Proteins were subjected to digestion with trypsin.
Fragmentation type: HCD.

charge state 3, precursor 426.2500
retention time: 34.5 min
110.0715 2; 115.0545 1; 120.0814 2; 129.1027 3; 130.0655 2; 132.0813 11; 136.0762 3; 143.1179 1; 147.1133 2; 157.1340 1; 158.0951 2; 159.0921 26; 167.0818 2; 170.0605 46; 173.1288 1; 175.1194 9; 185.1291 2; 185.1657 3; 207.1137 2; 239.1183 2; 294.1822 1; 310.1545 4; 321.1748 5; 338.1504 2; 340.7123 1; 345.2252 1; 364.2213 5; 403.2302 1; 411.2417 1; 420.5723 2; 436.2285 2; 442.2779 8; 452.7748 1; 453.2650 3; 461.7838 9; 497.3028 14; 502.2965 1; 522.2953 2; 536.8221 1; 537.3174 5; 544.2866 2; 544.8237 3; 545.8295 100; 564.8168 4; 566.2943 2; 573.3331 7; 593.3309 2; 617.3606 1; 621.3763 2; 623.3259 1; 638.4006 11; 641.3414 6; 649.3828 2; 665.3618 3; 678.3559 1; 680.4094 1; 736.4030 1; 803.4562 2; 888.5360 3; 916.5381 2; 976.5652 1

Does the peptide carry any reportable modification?
No, none to report.

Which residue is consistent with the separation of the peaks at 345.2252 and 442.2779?
They sit 97.0527 apart, and that matches proline (P) (residue mass 97.0528).

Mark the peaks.
y10^2 545.8295
immonium W 159.0921
y9^2 497.3028
y6 638.4006
y8^2 461.7838
y1 175.1194
y4 442.2779
y10^3 364.2213
y10-17^2 537.3174
p-17^3 420.5723
PAQRPV internal 649.3828
y6-17 621.3763
y1-17 158.0951
y9-17 976.5652
y3 345.2252
PVP internal 294.1822

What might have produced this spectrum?
WPAQRPVPGIR
Confidence in the match: 99%